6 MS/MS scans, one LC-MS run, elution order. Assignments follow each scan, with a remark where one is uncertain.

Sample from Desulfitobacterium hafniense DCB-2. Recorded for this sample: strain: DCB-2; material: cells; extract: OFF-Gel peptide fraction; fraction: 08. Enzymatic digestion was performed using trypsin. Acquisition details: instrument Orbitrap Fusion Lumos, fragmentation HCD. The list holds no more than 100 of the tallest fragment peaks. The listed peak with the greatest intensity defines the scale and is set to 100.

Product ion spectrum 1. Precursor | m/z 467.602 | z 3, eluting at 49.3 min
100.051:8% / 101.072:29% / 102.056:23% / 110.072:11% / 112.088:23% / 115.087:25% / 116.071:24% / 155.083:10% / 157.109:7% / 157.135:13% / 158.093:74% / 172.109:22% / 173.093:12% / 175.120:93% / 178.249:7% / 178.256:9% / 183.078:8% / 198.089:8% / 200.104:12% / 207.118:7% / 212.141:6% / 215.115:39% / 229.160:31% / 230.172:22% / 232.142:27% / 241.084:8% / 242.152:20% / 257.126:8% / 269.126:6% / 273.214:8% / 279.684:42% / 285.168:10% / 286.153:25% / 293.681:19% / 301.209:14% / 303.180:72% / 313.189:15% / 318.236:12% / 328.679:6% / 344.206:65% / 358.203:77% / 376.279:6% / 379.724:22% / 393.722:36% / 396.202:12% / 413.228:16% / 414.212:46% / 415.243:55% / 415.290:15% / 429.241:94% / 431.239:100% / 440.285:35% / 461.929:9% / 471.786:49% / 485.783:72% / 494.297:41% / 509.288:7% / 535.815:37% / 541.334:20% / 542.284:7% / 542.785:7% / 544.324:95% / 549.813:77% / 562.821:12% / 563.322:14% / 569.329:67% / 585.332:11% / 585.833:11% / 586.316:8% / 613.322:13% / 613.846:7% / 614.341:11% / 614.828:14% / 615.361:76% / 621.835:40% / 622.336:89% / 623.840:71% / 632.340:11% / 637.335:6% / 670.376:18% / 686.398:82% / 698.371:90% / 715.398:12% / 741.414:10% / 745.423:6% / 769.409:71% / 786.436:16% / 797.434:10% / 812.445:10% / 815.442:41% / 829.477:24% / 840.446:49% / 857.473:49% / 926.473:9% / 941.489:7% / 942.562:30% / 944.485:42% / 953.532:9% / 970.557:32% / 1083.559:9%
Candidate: (+229.16)-AREEAALQAGR, 99%
Matched intensity: 69%; Residues the ladder does not order: none
Assignments: 101.072 immonium Q | 102.056 immonium E | 112.088 immonium R-NH3 | 157.109 y(1)-H2O+ | 158.093 y(1)-NH3+ | 172.109 internal QA-CO | 175.120 y(1)+ | 200.104 internal QA | 215.115 y(2)-NH3+ | 229.160 b(2)++ | 230.172 cleaved tag | 232.142 y(2)+ | 242.152 internal LQ | 257.126 internal QAG | 273.214 a(1)+ | 285.168 b(3)-NH3++ | 286.153 y(3)-NH3+ | 293.681 b(3)++ | 301.209 b(1)+ | 303.180 y(3)+ | 313.189 internal ALQ | 358.203 b(4)++ | 393.722 b(5)++ | 413.228 y(4)-H2O+ | 414.212 y(4)-NH3+ | 429.241 b(6)++ | 431.239 y(4)+ | 440.285 b(2)-NH3+ | 461.929 precursor-NH3+++ | 485.783 b(7)++ | 542.284 y(10)-NH3++ | 542.785 y(10)-NH3++ 13C | 544.324 y(5)+ | 549.813 b(8)++ | 569.329 b(3)-NH3+ | 585.332 b(9)++ | 585.833 b(9)++ 13C | 613.846 b(10)++ | 615.361 y(6)+ | 686.398 y(7)+ | 698.371 b(4)-NH3+ | 715.398 b(4)+ | 769.409 b(5)-NH3+ | 786.436 b(5)+ | 797.434 y(8)-H2O+ | 815.442 y(8)+ | 829.477 a(6)+ | 840.446 b(6)-NH3+ | 857.473 b(6)+ | 926.473 y(9)-H2O+ | 942.562 a(7)+ | 944.485 y(9)+ | 953.532 b(7)-NH3+ | 970.557 b(7)+ | 1083.559 y(10)-NH3+

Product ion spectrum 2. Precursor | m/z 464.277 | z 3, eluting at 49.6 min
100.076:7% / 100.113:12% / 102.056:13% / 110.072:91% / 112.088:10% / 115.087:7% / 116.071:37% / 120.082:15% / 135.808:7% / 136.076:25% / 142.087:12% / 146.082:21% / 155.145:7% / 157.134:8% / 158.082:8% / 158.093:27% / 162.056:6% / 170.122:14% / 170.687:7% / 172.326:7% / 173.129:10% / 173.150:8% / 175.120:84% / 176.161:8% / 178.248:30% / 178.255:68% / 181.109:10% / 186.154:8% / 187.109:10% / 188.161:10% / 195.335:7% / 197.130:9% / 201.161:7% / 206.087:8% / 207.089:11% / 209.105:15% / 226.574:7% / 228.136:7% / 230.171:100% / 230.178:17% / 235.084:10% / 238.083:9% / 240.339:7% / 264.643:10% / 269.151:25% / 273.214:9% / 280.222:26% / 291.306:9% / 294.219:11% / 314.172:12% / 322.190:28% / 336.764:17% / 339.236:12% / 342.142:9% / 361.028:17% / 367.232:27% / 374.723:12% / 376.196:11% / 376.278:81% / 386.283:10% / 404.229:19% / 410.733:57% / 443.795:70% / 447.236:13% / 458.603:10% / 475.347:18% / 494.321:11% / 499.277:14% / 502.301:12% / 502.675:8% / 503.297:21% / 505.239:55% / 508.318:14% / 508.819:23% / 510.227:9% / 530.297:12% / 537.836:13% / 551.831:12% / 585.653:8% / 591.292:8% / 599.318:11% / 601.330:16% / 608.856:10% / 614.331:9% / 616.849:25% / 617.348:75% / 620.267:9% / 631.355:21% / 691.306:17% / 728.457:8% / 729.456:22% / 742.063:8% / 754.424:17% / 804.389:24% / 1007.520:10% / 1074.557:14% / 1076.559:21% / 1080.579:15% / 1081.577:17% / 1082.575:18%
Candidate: (+229.16)-K(+229.16)LADESNR, 99%
Matched intensity: 26%; Residues the ladder does not order: none
Assignments: 102.056 immonium E | 112.088 immonium R-NH3 | 158.093 y(1)-NH3+ | 175.120 y(1)+ | 230.171 cleaved tag | 294.219 b(1)++ | 376.196 y(3)+ | 386.283 b(3)++ | 443.795 b(4)++ | 458.603 precursor-NH3+++ | 505.239 y(4)+ | 508.318 b(5)++ | 551.831 b(6)++ | 608.856 b(7)++ | 620.267 y(5)+ | 691.306 y(6)+ | 804.389 y(7)+

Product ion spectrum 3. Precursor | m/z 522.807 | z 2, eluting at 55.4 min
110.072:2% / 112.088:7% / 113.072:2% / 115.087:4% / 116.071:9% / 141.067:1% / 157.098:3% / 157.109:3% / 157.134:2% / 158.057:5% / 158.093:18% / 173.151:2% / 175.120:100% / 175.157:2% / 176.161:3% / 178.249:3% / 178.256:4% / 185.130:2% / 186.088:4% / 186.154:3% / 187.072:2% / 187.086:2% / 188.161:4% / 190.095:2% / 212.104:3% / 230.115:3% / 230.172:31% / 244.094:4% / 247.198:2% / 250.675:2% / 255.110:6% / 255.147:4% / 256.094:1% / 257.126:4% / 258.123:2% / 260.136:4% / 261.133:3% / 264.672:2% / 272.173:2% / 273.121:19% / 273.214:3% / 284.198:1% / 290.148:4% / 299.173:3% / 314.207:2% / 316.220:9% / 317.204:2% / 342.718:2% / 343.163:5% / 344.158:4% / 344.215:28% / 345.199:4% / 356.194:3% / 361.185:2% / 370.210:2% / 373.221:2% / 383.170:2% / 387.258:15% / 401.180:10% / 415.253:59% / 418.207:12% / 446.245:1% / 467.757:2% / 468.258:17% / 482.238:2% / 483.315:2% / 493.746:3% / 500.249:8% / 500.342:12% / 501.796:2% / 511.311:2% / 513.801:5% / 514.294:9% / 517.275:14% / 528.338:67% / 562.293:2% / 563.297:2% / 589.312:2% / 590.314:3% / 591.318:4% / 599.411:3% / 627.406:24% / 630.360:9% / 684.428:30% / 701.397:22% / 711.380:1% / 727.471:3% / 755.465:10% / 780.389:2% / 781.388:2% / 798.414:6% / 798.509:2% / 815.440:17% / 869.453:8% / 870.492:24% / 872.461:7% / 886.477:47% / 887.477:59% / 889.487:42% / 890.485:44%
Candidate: (+229.16)-NAIVGADR, 99%
Matched intensity: 60%; Residues the ladder does not order: none
Assignments: 112.088 immonium R-NH3 | 157.098 internal VG | 157.109 y(1)-H2O+ | 157.134 internal AI-CO | 158.093 y(1)-NH3+ | 175.120 y(1)+ | 185.130 internal AI | 187.072 internal AD | 230.172 cleaved tag | 244.094 internal GAD | 273.121 y(2)-NH3+ | 284.198 internal AIV | 290.148 y(2)+ | 316.220 a(1)+ | 343.163 internal VGAD | 344.158 y(3)-NH3+ | 344.215 b(1)+ | 361.185 y(3)+ | 387.258 a(2)+ | 401.180 y(4)-NH3+ | 415.253 b(2)+ | 418.207 y(4)+ | 500.249 y(5)-NH3+ | 500.342 a(3)+ | 511.311 b(3)-NH3+ | 513.801 precursor-H2O++ | 514.294 precursor-NH3++ | 517.275 y(5)+ | 528.338 b(3)+ | 599.411 a(4)+ | 627.406 b(4)+ | 630.360 y(6)+ | 684.428 b(5)+ | 701.397 y(7)+ | 727.471 a(6)+ | 755.465 b(6)+ | 870.492 b(7)+

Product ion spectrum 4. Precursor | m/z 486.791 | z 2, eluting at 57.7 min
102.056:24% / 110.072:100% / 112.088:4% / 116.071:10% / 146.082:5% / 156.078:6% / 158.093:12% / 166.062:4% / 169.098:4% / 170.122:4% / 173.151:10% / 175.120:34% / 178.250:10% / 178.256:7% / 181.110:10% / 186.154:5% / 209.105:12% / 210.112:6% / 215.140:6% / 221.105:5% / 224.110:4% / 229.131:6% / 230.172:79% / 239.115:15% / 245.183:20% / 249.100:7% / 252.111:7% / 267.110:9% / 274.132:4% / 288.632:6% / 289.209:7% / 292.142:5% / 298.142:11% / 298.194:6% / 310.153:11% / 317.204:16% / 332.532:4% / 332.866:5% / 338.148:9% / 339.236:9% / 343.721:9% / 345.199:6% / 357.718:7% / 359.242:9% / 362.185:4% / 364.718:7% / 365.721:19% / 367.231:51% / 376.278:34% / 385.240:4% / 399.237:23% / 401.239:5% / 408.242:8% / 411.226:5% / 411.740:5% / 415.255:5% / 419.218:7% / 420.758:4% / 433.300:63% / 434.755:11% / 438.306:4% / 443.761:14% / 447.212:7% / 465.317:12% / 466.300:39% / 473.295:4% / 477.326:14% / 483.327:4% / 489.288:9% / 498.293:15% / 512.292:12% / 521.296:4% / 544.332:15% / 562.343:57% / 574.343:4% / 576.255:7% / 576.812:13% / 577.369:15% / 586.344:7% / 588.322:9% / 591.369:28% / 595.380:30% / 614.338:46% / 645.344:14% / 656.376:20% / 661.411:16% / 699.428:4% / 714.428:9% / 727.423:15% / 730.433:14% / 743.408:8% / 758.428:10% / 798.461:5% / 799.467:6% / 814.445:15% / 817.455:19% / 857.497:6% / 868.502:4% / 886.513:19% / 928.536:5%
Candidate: (+229.16)-SPAELAR, 60% or something unlisted, 40%
Assignments: 102.056 immonium E | 112.088 immonium R-NH3 | 158.093 y(1)-NH3+ | 175.120 y(1)+ | 229.131 y(2)-NH3+ | 230.172 cleaved tag | 289.209 a(1)+ | 317.204 b(1)+ | 359.242 y(3)+ | 586.344 a(4)+ | 614.338 b(4)+ | 656.376 y(6)+ | 699.428 a(5)+ | 727.423 b(5)+ | 798.461 b(6)+

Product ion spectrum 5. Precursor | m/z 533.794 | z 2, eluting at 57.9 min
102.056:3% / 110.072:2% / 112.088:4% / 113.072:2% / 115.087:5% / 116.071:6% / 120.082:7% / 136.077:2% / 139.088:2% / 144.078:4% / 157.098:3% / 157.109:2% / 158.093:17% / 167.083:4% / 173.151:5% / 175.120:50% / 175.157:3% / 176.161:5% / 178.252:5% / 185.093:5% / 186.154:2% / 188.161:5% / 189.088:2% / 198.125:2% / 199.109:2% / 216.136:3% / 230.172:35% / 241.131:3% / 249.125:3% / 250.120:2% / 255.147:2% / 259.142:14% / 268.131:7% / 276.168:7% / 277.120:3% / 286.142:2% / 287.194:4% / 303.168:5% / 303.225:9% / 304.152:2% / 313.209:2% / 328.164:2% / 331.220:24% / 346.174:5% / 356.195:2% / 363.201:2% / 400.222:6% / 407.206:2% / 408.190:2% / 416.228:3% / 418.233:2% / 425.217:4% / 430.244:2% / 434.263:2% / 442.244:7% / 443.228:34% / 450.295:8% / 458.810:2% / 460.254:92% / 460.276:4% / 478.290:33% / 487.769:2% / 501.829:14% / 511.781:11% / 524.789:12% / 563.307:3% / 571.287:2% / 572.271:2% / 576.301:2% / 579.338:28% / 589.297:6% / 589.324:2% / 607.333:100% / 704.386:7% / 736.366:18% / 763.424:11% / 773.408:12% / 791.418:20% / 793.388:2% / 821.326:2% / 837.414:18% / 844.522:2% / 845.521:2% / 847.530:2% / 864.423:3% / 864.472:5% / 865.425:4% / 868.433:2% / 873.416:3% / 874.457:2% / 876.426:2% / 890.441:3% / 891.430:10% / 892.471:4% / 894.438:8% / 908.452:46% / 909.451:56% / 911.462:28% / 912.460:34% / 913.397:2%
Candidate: (+229.16)-TFEPSTR, 99%
Matched intensity: 63%; Residues the ladder does not order: none
Assignments: 102.056 immonium E | 112.088 immonium R-NH3 | 120.082 immonium F | 157.098 internal PS-CO | 157.109 y(1)-H2O+ | 158.093 y(1)-NH3+ | 167.083 internal PS-H2O | 175.120 y(1)+ | 185.093 internal PS | 189.088 internal ST | 230.172 cleaved tag | 249.125 internal FE-CO | 259.142 y(2)-NH3+ | 268.131 internal PST-H2O | 276.168 y(2)+ | 277.120 internal FE | 286.142 internal PST | 303.225 a(1)+ | 331.220 b(1)+ | 346.174 y(3)-NH3+ | 363.201 y(3)+ | 442.244 y(4)-H2O+ | 443.228 y(4)-NH3+ | 450.295 a(2)+ | 460.254 y(4)+ | 460.276 b(2)-H2O+ | 478.290 b(2)+ | 524.789 precursor-H2O++ | 571.287 y(5)-H2O+ | 572.271 y(5)-NH3+ | 579.338 a(3)+ | 589.297 y(5)+ | 589.324 b(3)-H2O+ | 607.333 b(3)+ | 704.386 b(4)+ | 736.366 y(6)+ | 763.424 a(5)+ | 773.408 b(5)-H2O+ | 791.418 b(5)+ | 864.472 a(6)+ | 874.457 b(6)-H2O+ | 892.471 b(6)+

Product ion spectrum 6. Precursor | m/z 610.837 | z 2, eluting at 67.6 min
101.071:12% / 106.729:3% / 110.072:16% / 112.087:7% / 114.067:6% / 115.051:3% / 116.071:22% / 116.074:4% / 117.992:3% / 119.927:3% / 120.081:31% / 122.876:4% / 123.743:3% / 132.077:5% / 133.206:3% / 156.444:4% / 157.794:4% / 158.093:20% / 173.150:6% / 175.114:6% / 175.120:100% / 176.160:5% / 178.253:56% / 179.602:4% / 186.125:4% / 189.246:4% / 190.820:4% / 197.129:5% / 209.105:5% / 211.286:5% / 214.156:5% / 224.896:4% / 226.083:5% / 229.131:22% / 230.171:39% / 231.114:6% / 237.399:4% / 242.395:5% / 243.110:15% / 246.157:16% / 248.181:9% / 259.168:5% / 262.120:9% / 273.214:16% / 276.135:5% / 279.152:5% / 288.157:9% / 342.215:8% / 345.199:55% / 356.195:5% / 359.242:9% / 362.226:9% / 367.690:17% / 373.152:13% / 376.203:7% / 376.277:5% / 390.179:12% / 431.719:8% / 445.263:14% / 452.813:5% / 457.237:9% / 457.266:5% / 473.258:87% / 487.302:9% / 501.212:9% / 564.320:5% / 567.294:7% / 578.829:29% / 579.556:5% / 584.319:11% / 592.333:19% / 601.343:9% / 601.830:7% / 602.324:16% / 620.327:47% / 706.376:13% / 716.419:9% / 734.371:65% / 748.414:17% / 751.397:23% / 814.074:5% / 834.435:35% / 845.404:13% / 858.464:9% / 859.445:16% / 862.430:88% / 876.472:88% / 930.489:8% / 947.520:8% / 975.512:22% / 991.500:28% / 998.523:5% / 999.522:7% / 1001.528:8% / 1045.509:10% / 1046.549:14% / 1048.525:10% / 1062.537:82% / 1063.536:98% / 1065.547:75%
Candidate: (+229.16)-DQFNQLAR, 99%
Matched intensity: 55%; Residues the ladder does not order: none
Assignments: 101.071 immonium Q | 112.087 immonium R-NH3 | 120.081 immonium F | 158.093 y(1)-NH3+ | 175.120 y(1)+ | 229.131 y(2)-NH3+ | 230.171 cleaved tag | 243.110 internal NQ | 246.157 y(2)+ | 262.120 internal FN | 276.135 internal QF | 342.215 y(3)-NH3+ | 345.199 b(1)+ | 356.195 internal NQL | 359.242 y(3)+ | 390.179 internal QFN | 445.263 a(2)+ | 473.258 b(2)+ | 487.302 y(4)+ | 584.319 y(5)-NH3+ | 592.333 a(3)+ | 601.343 y(5)+ | 601.830 precursor-H2O++ | 602.324 precursor-NH3++ | 620.327 b(3)+ | 706.376 a(4)+ | 734.371 b(4)+ | 748.414 y(6)+ | 834.435 a(5)+ | 845.404 b(5)-NH3+ | 859.445 y(7)-NH3+ | 862.430 b(5)+ | 876.472 y(7)+ | 947.520 a(6)+ | 975.512 b(6)+ | 1046.549 b(7)+